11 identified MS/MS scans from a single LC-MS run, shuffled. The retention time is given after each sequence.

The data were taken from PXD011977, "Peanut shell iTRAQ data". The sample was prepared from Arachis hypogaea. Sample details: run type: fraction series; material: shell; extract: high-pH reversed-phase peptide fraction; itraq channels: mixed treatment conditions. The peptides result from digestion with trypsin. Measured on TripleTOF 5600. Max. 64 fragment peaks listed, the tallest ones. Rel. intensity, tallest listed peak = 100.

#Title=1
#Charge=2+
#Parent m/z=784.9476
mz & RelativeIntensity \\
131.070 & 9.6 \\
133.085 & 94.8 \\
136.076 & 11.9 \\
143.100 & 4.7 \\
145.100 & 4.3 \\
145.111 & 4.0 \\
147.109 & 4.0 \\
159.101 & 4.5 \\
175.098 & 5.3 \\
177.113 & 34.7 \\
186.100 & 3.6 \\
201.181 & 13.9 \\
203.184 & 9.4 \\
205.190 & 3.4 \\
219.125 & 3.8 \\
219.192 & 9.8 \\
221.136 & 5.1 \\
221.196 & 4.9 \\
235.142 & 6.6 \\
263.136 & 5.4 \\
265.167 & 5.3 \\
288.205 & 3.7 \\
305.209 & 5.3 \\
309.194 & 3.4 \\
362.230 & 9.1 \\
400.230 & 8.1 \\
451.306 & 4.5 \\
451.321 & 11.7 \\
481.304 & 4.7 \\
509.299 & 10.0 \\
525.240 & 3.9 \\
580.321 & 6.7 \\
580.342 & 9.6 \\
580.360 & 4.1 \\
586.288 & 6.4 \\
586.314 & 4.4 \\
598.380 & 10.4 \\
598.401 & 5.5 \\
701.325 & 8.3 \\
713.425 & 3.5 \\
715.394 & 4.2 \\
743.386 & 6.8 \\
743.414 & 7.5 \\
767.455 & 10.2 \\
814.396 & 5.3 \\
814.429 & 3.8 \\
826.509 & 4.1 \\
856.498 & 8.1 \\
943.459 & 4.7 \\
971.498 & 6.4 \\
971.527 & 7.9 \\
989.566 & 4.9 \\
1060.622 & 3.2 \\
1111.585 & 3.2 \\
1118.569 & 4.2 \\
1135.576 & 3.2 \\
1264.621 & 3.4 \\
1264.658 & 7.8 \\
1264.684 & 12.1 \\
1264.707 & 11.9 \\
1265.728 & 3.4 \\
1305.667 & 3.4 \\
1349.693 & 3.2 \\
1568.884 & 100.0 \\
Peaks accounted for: 451.321 -> y1 +K[iTRAQ8plex], 598.380 -> y2 +F, 713.425 -> y3 +D, 826.509 -> y4 +I, 989.566 -> y5 +Y, 1060.622 -> y6 +A, 362.230 -> b1 +[iTRAQ8plex]-G, 509.299 -> b2 +F, 580.342 -> b3 +A, 743.414 -> b4 +Y, 856.498 -> b5 +I, 971.527 -> b6 +D, 1118.569 -> b7 +F, 481.304 -> a2, 136.076 -> imm Y
Likeliest peptide: [iTRAQ8plex]-GFAYIDFK[iTRAQ8plex]
Match confidence: 0.99
Competing matches: none
Eluted at 29.9 min

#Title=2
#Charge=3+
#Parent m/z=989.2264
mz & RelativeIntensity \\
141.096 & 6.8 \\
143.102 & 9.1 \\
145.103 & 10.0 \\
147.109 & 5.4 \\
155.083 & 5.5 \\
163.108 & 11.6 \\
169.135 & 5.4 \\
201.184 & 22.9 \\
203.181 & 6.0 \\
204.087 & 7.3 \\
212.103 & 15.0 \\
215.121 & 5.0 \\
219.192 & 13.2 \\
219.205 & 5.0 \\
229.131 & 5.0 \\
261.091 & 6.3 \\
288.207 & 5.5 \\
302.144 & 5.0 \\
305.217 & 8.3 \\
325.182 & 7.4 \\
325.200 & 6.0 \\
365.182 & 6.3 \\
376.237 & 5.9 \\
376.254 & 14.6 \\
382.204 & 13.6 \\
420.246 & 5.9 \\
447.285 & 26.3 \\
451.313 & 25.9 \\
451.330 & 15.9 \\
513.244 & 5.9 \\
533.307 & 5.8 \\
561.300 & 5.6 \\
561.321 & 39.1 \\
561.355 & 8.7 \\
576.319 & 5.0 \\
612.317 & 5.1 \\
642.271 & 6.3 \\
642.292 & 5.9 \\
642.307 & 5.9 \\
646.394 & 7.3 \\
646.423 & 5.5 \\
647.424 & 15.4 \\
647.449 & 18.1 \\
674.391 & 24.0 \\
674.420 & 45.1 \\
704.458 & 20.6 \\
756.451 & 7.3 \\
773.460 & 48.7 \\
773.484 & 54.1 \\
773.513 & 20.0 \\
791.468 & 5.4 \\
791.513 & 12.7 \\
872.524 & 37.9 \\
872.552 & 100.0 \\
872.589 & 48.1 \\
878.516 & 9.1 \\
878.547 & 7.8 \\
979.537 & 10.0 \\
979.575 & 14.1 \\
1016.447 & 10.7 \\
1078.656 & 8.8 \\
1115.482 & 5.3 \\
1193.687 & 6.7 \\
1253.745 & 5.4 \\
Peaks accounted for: 451.313 -> y1 +K[iTRAQ8plex], 647.449 -> y3 +PV, 704.458 -> y4 +G, 878.516 -> y6 +SS, 979.575 -> y7 +T, 1078.656 -> y8 +V, 1193.687 -> y9 +D, 376.254 -> b1 +[iTRAQ8plex]-A, 447.285 -> b2 +A, 561.321 -> b3 +N, 674.420 -> b4 +L, 773.484 -> b5 +V, 872.552 -> b6 +V, 1253.745 -> b10, 756.451 -> b5-NH3, 646.423 -> a4, 155.083 -> int GP, 212.103 -> int PN, 261.091 -> int ME, 642.292 -> int PNLGME
Likeliest peptide: [iTRAQ8plex]-AANLVVPNLGMEATSDVTSSGPVK[iTRAQ8plex]
Match confidence: 0.99
Competing matches: none
Eluted at 35.2 min

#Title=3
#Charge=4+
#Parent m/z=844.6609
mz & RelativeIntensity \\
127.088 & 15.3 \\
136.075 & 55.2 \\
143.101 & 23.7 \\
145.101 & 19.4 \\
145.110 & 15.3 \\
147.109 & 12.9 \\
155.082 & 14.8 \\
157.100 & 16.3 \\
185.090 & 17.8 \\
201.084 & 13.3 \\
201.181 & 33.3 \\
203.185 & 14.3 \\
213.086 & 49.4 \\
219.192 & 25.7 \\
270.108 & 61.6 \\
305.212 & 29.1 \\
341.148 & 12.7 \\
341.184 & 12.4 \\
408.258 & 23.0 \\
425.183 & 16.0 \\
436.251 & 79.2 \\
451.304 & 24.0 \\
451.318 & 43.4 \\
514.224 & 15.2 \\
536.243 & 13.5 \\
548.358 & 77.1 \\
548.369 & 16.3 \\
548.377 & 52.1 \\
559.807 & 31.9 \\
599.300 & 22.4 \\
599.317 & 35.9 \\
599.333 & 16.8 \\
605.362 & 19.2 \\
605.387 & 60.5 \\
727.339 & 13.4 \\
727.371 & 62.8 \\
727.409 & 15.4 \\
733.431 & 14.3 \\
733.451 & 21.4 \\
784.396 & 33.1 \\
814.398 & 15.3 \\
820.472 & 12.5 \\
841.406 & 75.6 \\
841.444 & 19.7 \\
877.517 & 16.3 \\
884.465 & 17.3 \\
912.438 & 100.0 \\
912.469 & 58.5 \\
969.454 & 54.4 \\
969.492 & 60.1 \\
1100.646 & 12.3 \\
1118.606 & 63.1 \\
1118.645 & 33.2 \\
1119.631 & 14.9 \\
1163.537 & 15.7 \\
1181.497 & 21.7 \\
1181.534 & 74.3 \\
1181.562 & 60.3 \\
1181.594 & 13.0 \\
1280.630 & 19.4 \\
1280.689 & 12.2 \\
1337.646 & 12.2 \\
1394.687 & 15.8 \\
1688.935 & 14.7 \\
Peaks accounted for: 451.318 -> y1 +K[iTRAQ8plex], 548.369 -> y2 +P, 605.387 -> y3 +G, 733.451 -> y5 +GA, 820.472 -> y6 +S, 877.517 -> y7 +G, 1118.606 -> y10 +PSG, 559.807 -> y10²⁺, 436.251 -> b1 +[iTRAQ8plex]-M, 599.317 -> b2 +Y, 727.371 -> b3 +Q, 784.396 -> b4 +G, 841.406 -> b5 +G, 912.469 -> b6 +A, 969.492 -> b7 +G, 1181.562 -> b9 +PD, 1280.630 -> b10 +V, 1337.646 -> b11 +G, 1394.687 -> b12 +G, 1163.537 -> b9-H2O, 408.258 -> a1, 884.465 -> a6, 127.088 -> int GP-CO, 155.082 -> int GP, 185.090 -> int PS, 213.086 -> int PD, 270.108 -> int GPD, 341.148 -> int AGPD, 136.075 -> imm Y, 305.212 -> cleaved tag
Likeliest peptide: [iTRAQ8plex]-MYQGGAGPDVGGAGAAEDDYAPSGGSGAGPK[iTRAQ8plex]
Match confidence: 0.99
Competing matches: none
Eluted at 16.4 min

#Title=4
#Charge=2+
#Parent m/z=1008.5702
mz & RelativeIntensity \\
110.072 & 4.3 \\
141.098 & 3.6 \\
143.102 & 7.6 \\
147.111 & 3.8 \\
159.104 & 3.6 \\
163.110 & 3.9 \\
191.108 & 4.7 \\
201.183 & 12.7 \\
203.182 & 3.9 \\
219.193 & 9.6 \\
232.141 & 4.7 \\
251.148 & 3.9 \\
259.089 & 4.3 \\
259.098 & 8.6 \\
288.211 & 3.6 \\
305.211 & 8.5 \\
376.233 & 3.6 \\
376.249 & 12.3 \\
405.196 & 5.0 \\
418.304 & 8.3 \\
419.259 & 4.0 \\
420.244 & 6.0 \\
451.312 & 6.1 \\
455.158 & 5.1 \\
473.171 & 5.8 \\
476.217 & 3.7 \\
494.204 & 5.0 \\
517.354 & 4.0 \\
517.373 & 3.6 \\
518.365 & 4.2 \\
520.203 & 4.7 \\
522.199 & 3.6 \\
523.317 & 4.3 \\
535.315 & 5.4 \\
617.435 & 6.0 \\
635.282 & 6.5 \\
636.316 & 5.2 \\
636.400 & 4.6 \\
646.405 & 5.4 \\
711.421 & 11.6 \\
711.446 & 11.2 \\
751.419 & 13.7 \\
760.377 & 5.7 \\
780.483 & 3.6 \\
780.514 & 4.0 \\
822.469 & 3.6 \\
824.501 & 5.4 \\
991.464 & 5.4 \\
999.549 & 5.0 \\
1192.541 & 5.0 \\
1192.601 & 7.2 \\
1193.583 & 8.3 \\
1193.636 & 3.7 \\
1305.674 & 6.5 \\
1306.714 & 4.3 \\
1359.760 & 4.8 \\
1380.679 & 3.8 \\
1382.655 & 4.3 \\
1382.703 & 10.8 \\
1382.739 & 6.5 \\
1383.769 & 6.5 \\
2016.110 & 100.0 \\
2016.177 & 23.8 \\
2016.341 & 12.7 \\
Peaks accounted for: 451.312 -> y1 +K[iTRAQ8plex], 711.446 -> y3 +PY, 1380.679 -> y8, 376.249 -> b1 +[iTRAQ8plex]-A, 523.317 -> b2 +F, 636.400 -> b3 +L, 751.419 -> b4 +D, 1192.601 -> b7 +YYD, 1305.674 -> b8 +I, 999.549 -> precursor-H2O²⁺, 305.211 -> cleaved tag
Likeliest peptide: [iTRAQ8plex]-AFLDYYDIPYK[iTRAQ8plex]
Match confidence: 0.99
Competing matches: none
Eluted at 38.7 min

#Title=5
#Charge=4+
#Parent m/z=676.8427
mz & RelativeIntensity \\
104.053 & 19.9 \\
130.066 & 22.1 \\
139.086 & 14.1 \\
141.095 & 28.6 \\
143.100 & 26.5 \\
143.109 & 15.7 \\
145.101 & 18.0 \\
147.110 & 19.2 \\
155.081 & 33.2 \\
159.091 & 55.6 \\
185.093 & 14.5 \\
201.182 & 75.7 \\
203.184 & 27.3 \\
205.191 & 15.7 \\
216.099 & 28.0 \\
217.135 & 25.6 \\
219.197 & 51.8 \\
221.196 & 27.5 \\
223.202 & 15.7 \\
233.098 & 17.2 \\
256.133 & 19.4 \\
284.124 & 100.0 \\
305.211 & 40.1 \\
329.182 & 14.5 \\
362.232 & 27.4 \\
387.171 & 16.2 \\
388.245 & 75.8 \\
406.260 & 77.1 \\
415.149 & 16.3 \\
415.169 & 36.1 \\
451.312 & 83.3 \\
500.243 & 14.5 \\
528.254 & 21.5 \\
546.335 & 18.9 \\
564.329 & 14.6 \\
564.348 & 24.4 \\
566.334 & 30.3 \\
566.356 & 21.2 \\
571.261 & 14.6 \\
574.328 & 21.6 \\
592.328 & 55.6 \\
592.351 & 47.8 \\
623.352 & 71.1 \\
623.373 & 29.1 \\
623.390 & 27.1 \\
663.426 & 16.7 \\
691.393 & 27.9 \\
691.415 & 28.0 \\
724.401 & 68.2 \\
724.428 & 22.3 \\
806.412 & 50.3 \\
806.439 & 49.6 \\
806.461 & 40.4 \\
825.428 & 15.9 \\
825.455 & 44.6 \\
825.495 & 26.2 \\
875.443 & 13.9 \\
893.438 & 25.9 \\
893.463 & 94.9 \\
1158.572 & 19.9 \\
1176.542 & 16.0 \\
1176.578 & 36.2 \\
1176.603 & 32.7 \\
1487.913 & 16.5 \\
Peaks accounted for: 451.312 -> y1 +K[iTRAQ8plex], 566.356 -> y2 +D, 623.373 -> y3 +G, 724.401 -> y4 +T, 825.455 -> y5 +T, 406.260 -> b1 +[iTRAQ8plex]-T, 592.351 -> b2 +W, 691.415 -> b3 +V, 806.439 -> b4 +D, 893.463 -> b5 +S, 1176.578 -> b8 +PGE, 574.328 -> b2-H2O, 875.443 -> b5-H2O, 1158.572 -> b8-H2O, 564.348 -> a2, 663.426 -> a3, 284.124 -> int PGE, 329.182 -> int TNL, 104.053 -> imm M, 159.091 -> imm W, 305.211 -> cleaved tag
Likeliest peptide: [iTRAQ8plex]-TWVDSPGEMIMTNLTTGDK[iTRAQ8plex]
Match confidence: 0.99
Competing matches: none
Eluted at 46.8 min

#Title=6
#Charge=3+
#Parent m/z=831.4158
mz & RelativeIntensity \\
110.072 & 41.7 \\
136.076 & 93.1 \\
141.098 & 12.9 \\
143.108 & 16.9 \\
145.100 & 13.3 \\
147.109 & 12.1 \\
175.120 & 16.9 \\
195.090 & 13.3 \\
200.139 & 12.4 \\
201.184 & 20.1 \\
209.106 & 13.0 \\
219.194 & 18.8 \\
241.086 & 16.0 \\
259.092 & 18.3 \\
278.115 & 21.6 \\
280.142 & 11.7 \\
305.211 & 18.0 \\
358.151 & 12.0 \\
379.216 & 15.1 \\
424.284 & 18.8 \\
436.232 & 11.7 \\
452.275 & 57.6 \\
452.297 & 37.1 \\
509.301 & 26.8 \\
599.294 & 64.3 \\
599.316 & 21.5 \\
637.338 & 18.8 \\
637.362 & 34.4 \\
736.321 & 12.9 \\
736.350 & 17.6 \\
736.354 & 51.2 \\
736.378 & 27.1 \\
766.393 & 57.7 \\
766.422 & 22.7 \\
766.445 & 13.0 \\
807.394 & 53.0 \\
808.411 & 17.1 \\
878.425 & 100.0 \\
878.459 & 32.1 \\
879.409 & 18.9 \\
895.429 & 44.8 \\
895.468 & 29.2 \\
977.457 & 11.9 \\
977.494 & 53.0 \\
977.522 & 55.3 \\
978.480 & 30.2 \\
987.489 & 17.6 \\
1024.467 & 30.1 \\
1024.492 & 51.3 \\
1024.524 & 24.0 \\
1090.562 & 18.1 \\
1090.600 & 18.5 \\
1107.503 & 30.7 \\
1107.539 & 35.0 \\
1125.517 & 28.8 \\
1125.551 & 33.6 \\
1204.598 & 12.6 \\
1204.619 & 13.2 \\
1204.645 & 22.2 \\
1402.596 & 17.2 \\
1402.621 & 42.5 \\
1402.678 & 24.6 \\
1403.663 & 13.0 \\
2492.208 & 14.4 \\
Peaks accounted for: 175.120 -> y1 +R, 379.216 -> y3 +FG, 599.294 -> y5 +GY, 736.354 -> y6 +H, 807.394 -> y7 +A, 878.425 -> y8 +A, 977.494 -> y9 +V, 1090.562 -> y10 +I, 1204.619 -> y11 +N, 452.275 -> b1 +[iTRAQ8plex]-F, 509.301 -> b2 +G, 637.362 -> b3 +Q, 766.393 -> b4 +E, 895.429 -> b5 +E, 1024.492 -> b6 +E, 1125.551 -> b7 +T, 1402.621 -> b9 +YN, 1107.539 -> b7-H2O, 424.284 -> a1, 2492.208 -> precursor, 259.092 -> int EE, 278.115 -> int YN, 280.142 -> int AAH, 358.151 -> int HGY, 110.072 -> imm H, 136.076 -> imm Y, 305.211 -> cleaved tag
Likeliest peptide: [iTRAQ8plex]-FGQEEETYNIVAAHGYFGR
Match confidence: 0.99
Competing matches: none
Eluted at 33.4 min

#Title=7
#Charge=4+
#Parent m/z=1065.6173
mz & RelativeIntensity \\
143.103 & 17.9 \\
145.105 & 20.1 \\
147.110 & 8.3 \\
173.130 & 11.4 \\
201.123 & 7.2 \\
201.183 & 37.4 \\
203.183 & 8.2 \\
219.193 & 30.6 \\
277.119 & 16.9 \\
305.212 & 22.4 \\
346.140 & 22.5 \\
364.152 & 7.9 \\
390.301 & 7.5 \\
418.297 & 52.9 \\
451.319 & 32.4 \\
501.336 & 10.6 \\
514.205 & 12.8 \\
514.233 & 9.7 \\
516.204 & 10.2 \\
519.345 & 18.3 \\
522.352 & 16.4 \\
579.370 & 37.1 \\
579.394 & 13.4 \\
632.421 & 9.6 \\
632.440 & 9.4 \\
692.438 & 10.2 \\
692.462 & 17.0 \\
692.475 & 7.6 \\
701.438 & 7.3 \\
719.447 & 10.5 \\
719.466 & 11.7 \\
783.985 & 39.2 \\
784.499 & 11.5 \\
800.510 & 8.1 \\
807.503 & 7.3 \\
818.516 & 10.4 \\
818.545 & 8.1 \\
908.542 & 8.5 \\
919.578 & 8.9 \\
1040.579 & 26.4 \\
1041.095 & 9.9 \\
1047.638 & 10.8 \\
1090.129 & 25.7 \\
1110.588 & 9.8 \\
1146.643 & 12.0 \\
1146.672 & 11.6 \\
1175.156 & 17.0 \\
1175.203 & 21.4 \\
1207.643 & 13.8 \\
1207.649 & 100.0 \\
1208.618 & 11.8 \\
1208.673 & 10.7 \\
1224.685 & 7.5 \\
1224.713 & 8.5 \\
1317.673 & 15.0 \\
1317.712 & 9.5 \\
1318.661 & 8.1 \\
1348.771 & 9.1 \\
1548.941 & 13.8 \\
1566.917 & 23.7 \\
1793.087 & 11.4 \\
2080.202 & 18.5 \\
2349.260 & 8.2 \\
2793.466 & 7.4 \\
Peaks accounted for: 451.319 -> y1 +K[iTRAQ8plex], 522.352 -> y2 +A, 579.370 -> y3 +G, 692.462 -> y4 +L, 807.503 -> y5 +D, 908.542 -> y6 +T, 1110.588 -> y8 +SD, 1207.649 -> y9 +P, 418.297 -> b1 +[iTRAQ8plex]-I, 519.345 -> b2 +T, 632.421 -> b3 +L, 719.466 -> b4 +S, 818.516 -> b5 +V, 919.578 -> b6 +T, 1047.638 -> b7 +Q, 783.985 -> b9²⁺ +SK[iTRAQ8plex], 1793.087 -> b11 +PE, 2080.202 -> b14 +TGE, 1040.579 -> b14²⁺, 1090.129 -> b15²⁺ +V, 1146.672 -> b16²⁺ +I, 1175.156 -> b17²⁺ +G, 1224.713 -> b18²⁺ +V, 1317.712 -> y10-H2O, 1318.661 -> y10-NH3, 501.336 -> b2-H2O, 701.438 -> b4-H2O, 800.510 -> b5-H2O, 1548.941 -> b9-H2O, 390.301 -> a1, 173.130 -> int LS-CO, 201.123 -> int LS, 277.119 -> int FE, 346.140 -> int FES-H2O, 364.152 -> int FES, 305.212 -> cleaved tag
Likeliest peptide: [iTRAQ8plex]-ITLSVTQSK[iTRAQ8plex]PETGEVIGVFESIQPSDTDLGAK[iTRAQ8plex]
Match confidence: 0.99
Competing matches: none
Eluted at 47.5 min

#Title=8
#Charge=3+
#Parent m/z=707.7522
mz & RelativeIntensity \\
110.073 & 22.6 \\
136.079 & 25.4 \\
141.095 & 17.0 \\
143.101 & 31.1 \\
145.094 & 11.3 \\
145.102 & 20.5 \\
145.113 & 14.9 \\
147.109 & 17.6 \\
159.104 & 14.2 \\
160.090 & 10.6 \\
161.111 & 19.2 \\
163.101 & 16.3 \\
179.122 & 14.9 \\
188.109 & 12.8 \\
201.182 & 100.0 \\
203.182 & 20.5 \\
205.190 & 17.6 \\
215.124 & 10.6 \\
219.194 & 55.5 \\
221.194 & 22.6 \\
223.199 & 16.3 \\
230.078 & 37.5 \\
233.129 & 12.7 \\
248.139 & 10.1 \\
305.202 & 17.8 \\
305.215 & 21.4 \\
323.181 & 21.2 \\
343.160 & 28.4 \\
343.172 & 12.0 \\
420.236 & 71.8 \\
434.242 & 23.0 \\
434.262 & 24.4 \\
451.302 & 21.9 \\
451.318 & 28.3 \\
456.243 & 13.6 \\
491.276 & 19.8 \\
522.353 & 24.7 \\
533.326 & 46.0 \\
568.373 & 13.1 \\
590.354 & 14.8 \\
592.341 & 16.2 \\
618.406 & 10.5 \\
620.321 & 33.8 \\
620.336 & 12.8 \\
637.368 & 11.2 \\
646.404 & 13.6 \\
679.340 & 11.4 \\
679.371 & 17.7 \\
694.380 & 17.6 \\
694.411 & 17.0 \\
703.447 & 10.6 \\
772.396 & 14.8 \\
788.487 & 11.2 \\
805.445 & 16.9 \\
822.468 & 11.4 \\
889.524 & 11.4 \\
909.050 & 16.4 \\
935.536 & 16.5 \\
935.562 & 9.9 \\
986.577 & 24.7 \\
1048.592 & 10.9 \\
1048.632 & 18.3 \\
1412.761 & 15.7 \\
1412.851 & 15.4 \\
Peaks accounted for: 451.318 -> y1 +K[iTRAQ8plex], 522.353 -> y2 +A, 889.524 -> y5 +YGF, 986.577 -> y6 +P, 420.236 -> b1 +[iTRAQ8plex]-D, 533.326 -> b2 +L, 646.404 -> b3 +I, 568.373 -> b5²⁺ +GK[iTRAQ8plex], 618.406 -> a3, 305.215 -> cleaved tag
Likeliest peptide: [iTRAQ8plex]-DLIGK[iTRAQ8plex]PYGFAK[iTRAQ8plex]
Match confidence: 0.99
Competing matches: none
Eluted at 19.4 min

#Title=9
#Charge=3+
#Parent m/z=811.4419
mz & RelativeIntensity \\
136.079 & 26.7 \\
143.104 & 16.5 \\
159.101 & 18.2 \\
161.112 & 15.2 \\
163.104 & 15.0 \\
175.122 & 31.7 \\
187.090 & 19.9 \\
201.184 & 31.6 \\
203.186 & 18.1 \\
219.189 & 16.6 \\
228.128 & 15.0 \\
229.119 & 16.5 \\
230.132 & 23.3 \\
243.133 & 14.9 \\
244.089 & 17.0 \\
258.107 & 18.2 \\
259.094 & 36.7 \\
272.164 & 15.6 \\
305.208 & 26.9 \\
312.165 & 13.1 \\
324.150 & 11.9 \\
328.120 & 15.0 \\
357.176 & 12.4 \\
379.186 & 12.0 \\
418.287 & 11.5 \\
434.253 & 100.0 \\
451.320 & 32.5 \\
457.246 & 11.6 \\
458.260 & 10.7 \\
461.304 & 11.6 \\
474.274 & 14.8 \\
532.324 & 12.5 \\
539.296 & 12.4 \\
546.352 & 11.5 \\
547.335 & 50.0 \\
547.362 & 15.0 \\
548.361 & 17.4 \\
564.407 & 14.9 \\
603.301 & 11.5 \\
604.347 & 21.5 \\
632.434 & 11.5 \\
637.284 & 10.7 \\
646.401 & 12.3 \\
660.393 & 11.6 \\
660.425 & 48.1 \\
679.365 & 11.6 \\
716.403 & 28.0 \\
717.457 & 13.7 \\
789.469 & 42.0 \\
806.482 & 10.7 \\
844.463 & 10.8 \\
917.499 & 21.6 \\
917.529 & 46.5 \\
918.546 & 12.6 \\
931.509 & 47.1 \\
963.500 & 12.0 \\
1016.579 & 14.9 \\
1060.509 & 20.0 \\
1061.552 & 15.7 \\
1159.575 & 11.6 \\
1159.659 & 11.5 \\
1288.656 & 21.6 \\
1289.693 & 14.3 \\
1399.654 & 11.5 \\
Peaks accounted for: 175.122 -> y1 +R, 474.274 -> y3 +WL, 716.403 -> y5 +LE, 844.463 -> y6 +Q, 931.509 -> y7 +S, 1288.656 -> y10 +EVE, 434.253 -> b1 +[iTRAQ8plex]-E, 547.335 -> b2 +I, 660.425 -> b3 +L, 789.469 -> b4 +E, 917.529 -> b5 +Q, 1016.579 -> b6 +V, 457.246 -> y7-H2O²⁺, 632.434 -> a3, 357.176 -> int EQV
Likeliest peptide: [iTRAQ8plex]-EILEQVQEVESQLEWLR
Match confidence: 0.99
Competing matches: none
Eluted at 59.8 min

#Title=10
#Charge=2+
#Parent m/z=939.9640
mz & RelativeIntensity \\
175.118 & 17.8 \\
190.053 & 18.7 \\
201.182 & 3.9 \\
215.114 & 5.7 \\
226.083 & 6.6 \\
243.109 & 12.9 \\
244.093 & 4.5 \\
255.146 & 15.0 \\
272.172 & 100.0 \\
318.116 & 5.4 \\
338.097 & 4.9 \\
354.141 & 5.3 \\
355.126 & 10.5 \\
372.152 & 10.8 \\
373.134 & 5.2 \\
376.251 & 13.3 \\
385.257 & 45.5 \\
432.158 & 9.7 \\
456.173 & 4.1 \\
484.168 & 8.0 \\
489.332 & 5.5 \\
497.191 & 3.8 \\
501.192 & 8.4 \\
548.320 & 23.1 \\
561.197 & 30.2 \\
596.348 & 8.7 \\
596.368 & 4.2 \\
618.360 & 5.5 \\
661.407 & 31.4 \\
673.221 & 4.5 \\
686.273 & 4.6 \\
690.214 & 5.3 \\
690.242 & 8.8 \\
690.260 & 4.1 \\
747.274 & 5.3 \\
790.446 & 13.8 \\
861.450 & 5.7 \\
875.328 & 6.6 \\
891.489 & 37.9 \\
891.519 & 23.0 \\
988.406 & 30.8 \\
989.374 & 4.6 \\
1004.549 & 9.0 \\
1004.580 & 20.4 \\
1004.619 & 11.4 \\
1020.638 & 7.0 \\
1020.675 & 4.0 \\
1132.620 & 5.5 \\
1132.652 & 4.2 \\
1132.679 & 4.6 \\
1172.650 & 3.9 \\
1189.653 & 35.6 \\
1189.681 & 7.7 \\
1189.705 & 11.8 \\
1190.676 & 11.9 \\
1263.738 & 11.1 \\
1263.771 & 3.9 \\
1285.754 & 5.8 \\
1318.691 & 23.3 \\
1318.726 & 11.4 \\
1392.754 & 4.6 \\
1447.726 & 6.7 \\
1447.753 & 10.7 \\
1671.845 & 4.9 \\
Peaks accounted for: 175.118 -> y1 +R, 272.172 -> y2 +P, 385.257 -> y3 +I, 548.320 -> y4 +Y, 661.407 -> y5 +L, 790.446 -> y6 +E, 891.489 -> y7 +T, 1004.580 -> y8 +I, 1132.652 -> y9 +Q, 1189.653 -> y10 +G, 1318.691 -> y11 +E, 1447.753 -> y12 +E, 190.053 -> b1 +[Acetyl]-M[Oxidation], 318.116 -> b2 +Q, 432.158 -> b3 +N, 561.197 -> b4 +E, 690.242 -> b5 +E, 747.274 -> b6 +G, 875.328 -> b7 +Q, 988.406 -> b8 +I, 255.146 -> y2-NH3, 1172.650 -> y10-NH3, 1671.845 -> y14-H2O, 673.221 -> b5-NH3, 215.114 -> int QN-CO, 226.083 -> int NE-H2O, 243.109 -> int QN, 244.093 -> int NE, 354.141 -> int QNE-H2O, 355.126 -> int NEE-H2O, 372.152 -> int QNE, 373.134 -> int NEE, 501.192 -> int QNEE
Likeliest peptide: [Acetyl]-M[Oxidation]QNEEGQITELYIPR
Match confidence: 0.99
Competing matches: none
Eluted at 34.2 min

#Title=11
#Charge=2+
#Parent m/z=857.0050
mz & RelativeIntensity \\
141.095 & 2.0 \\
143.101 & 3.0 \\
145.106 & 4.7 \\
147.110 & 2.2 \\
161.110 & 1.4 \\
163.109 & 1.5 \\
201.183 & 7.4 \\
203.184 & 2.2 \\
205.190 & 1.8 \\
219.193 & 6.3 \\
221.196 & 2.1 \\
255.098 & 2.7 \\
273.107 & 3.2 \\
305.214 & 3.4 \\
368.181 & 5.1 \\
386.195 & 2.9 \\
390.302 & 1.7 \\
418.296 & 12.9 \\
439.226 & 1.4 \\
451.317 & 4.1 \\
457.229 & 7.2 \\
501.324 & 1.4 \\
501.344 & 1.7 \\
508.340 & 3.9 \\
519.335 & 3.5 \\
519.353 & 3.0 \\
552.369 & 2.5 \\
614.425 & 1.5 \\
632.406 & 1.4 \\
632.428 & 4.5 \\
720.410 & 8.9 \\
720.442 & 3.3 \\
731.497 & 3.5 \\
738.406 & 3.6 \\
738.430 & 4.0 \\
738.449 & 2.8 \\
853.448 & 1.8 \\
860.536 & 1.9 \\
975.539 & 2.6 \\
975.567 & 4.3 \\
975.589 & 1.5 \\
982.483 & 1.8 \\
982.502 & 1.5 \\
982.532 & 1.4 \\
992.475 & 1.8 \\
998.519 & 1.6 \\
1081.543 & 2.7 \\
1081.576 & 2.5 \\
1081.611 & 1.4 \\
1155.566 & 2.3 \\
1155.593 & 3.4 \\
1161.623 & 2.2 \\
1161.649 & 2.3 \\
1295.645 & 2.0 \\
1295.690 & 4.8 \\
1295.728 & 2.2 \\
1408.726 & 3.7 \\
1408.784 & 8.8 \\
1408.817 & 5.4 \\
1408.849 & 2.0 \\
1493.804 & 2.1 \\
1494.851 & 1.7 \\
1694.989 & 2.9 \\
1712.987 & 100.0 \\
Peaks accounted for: 451.317 -> y1 +K[iTRAQ8plex], 552.369 -> y2 +T, 738.430 -> y4 +GE, 853.448 -> y5 +D, 982.502 -> y6 +E, 1081.576 -> y7 +V, 1295.690 -> y9 +TI, 418.296 -> b1 +[iTRAQ8plex]-L, 519.353 -> b2 +T, 632.428 -> b3 +I, 731.497 -> b4 +V, 860.536 -> b5 +E, 975.567 -> b6 +D, 1161.623 -> b8 +GE, 720.410 -> y4-H2O, 501.344 -> b2-H2O, 614.425 -> b3-H2O, 390.302 -> a1, 1712.987 -> precursor, 457.229 -> int IVED, 305.214 -> cleaved tag
Likeliest peptide: [iTRAQ8plex]-LTIVEDGETK[iTRAQ8plex]
Match confidence: 0.99
Competing matches: none
Eluted at 19.5 min